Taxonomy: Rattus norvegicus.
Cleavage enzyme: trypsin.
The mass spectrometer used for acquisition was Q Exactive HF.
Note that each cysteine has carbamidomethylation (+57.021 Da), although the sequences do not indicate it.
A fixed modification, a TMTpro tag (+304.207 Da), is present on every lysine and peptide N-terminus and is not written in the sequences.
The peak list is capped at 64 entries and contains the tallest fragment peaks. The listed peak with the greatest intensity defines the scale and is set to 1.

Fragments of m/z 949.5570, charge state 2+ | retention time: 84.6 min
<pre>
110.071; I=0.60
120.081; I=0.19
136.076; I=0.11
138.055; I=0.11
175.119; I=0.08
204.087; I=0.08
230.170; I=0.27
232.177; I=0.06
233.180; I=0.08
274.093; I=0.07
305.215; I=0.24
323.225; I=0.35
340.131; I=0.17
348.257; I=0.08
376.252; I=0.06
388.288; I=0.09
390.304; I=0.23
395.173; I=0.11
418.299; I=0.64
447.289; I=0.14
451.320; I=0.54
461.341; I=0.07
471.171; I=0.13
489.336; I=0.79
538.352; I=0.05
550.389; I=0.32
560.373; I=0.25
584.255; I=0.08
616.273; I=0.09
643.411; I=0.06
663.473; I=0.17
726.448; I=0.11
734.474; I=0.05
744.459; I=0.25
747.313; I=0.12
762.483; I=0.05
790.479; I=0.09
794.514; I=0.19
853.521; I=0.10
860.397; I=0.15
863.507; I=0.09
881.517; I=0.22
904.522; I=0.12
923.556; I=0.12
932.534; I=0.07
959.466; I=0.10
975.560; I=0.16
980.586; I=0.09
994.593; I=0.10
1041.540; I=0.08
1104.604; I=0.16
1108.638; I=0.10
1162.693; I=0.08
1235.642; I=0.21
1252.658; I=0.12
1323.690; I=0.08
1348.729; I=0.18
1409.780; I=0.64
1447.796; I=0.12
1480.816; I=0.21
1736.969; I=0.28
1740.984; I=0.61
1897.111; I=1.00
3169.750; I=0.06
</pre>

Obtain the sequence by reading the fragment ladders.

The precursor m/z of 949.5570 at charge 2+ translates to a neutral mass of 1897.099 Da.

The y-ion series, read from the C-terminus, with a start of 19.018 (water plus a proton):
y1 451.320: +432.302 = K(+304.21)
y2 550.389: +99.069 = V
y3 663.473: +113.084 = L/I
y4 794.514: +131.041 = M
y5 923.556: +129.042 = E
y6 994.593: +71.037 = A
y7 1108.638: +114.045 = N
y? 1409.780: +301.142 = a stretch of undetermined residues
y? 1480.816: +71.036 = A
From the final y ion to the whole peptide (MH+): 417.29 = L/I with the terminal +304.21

b series | from N-terminus | start H+ (1.007):
b1 418.299: +417.292 = L/I with the terminal +304.21
b2 489.336: +71.037 = A
b4 643.411: +154.075 = a gap that could be G + P
b5 790.479: +147.068 = F
b6 904.522: +114.043 = N
b7 975.560: +71.038 = A
b8 1104.604: +129.044 = E
b9 1235.642: +131.038 = M
b10 1348.729: +113.087 = L/I
b11 1447.796: +99.067 = V
Gap between the last b ion and the whole peptide (MH+, less water): 432.30 = K(+304.21)

Together the steps give LA[154.075]FNAEMLVK, with each open stretch written as its mass. Leu and Ile weigh the same, so both are written L.

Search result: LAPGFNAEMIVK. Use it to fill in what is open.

154.075: PG, 154.074 by calculation
The peptide's calculated mass is 1897.099 Da.

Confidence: confident, 99%
Peaks accounted for:
b2	489.336
b1	418.299
y10	1409.780
y1	451.320
y2	550.389
cleaved tag	305.215
a1	390.304
y11	1480.816
b9	1235.642
y4	794.514
imm. F	120.081
b10	1348.729
y3	663.473
b7	975.560
b8	1104.604
b6	904.522
b11	1447.796
y5	923.556
y6	994.593
y7	1108.638
int PGFNAE	616.273
b5	790.479
a2	461.341
b4	643.411
a5	762.483